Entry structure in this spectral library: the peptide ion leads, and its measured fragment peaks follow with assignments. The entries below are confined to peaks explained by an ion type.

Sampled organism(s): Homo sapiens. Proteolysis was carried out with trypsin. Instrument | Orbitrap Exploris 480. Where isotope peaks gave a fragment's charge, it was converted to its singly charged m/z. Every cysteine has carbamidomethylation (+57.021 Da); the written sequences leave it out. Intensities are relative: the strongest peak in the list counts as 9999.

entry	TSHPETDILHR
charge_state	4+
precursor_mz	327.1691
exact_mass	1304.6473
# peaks
175.120 [7233] (y1)
312.180 [7975] (y2)
425.266 [6671] (y3)
443.178 [3060] (int. PETD)
538.350 [1631] (y4)
754.424 [5548] (y6)
883.468 [2677] (y7)
962.517 [2192] (y8-H2O)
980.520 [9999] (y8)
1204.611 [5619] (y10)
$$$$
Assignment confidence: 0.99

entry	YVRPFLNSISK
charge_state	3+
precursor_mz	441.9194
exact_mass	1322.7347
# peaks
147.114 [3745] (y1)
183.114 [1155] (int. SI-H2O)
201.124 [1266] (int. SI)
216.135 [1011] (y2-H2O)
234.146 [4797] (y2)
235.146 [3623] (a2)
347.231 [957] (y3)
419.244 [1263] (b3)
434.264 [2566] (y4)
548.306 [4855] (y5)
572.335 [2473] (y10-NH3^2+)
635.370 [4135] (a5)
663.364 [9999] (b5)
776.450 [3291] (b6)
890.495 [1184] (b7)
977.526 [1119] (b8)
1044.594 [2293] (y9-NH3)
1061.615 [7372] (y9)
1160.685 [9789] (y10)
$$$$
Assignment confidence: 0.99